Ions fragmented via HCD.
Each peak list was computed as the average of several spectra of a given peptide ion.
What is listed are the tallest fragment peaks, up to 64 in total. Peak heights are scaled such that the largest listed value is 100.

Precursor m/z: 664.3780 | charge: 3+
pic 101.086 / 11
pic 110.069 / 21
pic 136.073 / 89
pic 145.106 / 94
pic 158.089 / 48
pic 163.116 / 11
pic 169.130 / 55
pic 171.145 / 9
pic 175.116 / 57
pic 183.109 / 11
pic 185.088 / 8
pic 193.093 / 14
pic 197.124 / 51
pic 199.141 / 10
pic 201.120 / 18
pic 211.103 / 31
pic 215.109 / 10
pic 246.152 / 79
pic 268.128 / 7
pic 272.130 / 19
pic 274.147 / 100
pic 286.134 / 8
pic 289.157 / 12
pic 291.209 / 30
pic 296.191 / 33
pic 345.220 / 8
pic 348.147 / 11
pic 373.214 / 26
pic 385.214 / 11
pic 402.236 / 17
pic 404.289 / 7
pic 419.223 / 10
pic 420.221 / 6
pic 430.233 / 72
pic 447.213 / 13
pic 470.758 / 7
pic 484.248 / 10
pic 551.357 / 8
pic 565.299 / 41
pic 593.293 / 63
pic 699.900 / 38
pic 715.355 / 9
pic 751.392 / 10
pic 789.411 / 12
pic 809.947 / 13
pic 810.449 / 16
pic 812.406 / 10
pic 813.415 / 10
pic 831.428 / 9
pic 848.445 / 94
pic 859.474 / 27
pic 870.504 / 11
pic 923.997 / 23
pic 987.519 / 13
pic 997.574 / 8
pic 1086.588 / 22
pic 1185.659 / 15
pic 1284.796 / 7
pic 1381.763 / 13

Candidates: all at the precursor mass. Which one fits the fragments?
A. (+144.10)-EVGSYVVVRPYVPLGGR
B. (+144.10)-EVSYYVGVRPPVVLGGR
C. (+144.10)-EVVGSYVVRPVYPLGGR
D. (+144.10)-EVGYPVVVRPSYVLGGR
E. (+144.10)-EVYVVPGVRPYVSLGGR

Which one? D, (+144.10)-EVGYPVVVRPSYVLGGR.

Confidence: 0.99
Annotated peaks:
175.116	y_1
289.157	y_3
402.236	y_4
751.392	y_7
848.445	y_8
699.900	y_13++
809.947	y_15++
859.474	y_16++
274.147	b_1
373.214	b_2
430.233	b_3
593.293	b_4
789.411	b_6
158.089	y_1-NH3
215.109	y_2-NH3
272.130	y_3-NH3
385.214	y_4-NH3
987.519	y_9-NH3
1086.588	y_10-NH3
1185.659	y_11-NH3
1381.763	y_13-NH3
246.152	a_1
345.220	a_2
565.299	a_4
169.130	internal PV-CO
171.145	internal VV-CO
185.088	internal PS
197.124	internal PV
199.141	internal VV
296.191	internal PVV
348.147	internal PSY
447.213	internal PSYV
551.357	internal PVVVR
136.073	Y immonium
145.106	cleaved tag
810.449	y_15++ isotope